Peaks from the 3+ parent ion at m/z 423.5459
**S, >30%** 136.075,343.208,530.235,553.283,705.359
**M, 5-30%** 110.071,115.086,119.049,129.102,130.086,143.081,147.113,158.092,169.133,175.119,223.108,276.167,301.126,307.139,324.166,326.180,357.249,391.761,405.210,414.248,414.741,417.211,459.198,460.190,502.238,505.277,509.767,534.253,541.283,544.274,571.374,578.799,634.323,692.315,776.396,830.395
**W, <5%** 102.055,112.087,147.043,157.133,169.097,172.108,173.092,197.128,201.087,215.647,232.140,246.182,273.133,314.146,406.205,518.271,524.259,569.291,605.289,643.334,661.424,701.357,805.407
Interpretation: YSGRLSAEETR
Estimated confidence: 50%
Lower-ranked matches: YSGRISAEETR (50%)
Leucine and isoleucine cannot be told apart here.
Ions assigned, assuming the first:
553.283: y10^2
136.075: Imm-Y
509.767: y9^2
175.119: y1
414.248: int(SGRL)
276.167: y2
544.274: y10-H2O^2
534.253: y4
158.092: y1-NH3
692.315: y6
405.210: y3
223.108: a2
102.055: Imm-E
605.289: y5
112.087: Imm-R-NH3
805.407: y7
Another precursor seems to contribute: AAAECGVVK [z=2] - b2 143.081, y1 147.113, y2 246.182, y5 505.277, y6 634.323, y7 705.359, y8 776.396

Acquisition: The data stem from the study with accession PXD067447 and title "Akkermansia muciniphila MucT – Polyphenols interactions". Biological source: Akkermansia muciniphila ATCC BAA-835. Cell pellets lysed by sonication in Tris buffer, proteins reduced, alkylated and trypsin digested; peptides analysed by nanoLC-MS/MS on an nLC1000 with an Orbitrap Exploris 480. enzyme=trypsin. Mass spectrometer: Orbitrap Exploris 480. Fragmentation method: HCD.